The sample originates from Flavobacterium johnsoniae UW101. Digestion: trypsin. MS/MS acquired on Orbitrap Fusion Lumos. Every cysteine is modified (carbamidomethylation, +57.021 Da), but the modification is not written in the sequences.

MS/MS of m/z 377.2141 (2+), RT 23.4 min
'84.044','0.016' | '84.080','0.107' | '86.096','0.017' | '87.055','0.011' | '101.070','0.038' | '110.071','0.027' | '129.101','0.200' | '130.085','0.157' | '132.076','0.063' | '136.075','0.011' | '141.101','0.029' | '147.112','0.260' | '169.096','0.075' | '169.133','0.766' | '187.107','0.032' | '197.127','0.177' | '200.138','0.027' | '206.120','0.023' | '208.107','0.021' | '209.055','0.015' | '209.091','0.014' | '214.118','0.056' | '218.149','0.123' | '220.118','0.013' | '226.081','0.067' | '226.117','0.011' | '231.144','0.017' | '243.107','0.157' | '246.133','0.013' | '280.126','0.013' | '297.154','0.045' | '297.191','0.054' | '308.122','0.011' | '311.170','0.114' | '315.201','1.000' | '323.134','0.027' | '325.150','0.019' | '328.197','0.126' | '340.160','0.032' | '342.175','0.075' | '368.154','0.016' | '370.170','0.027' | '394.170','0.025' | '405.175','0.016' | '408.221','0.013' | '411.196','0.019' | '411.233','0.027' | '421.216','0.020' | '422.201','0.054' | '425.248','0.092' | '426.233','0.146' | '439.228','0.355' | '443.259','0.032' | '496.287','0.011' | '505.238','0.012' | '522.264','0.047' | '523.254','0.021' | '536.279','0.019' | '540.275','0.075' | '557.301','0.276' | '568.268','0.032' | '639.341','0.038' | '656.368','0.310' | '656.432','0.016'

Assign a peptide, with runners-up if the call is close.
1. PVNQPAK: 99%

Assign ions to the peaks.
[(84.044, "Q-17 immonium"), (84.080, "K-17 immonium"), (87.055, "N immonium"), (101.070, "Q immonium"), (129.101, "y1-18"), (130.085, "y1-17"), (141.101, "internal PA-28"), (147.112, "y1"), (169.096, "internal PA"), (169.133, "a2"), (197.127, "b2"), (200.138, "y2-18"), (214.118, "internal VN"), (218.149, "y2"), (226.117, "internal QP"), (243.107, "internal NQ"), (297.154, "internal QPA"), (297.191, "y3-18"), (311.170, "b3"), (315.201, "y3"), (340.160, "internal NQP"), (342.175, "internal VNQ"), (411.196, "internal NQPA"), (411.233, "a4"), (421.216, "b4-18"), (422.201, "b4-17"), (425.248, "y4-18"), (426.233, "y4-17"), (439.228, "b4"), (443.259, "y4"), (536.279, "b5"), (540.275, "y5-17"), (557.301, "y5"), (639.341, "y6-17"), (656.368, "y6")]

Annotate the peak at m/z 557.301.
m/z 557.301 corresponds to y5, i.e. the last 5 residues (NQPAK), charge 1+.

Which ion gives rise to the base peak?
Peak at m/z 315.201, assigned y3: the last 3 residues (PAK), charge 1+.

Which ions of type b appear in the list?
b2, b3, b4 and b5.

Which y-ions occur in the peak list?
y1, y2, y3, y4, y5 and y6.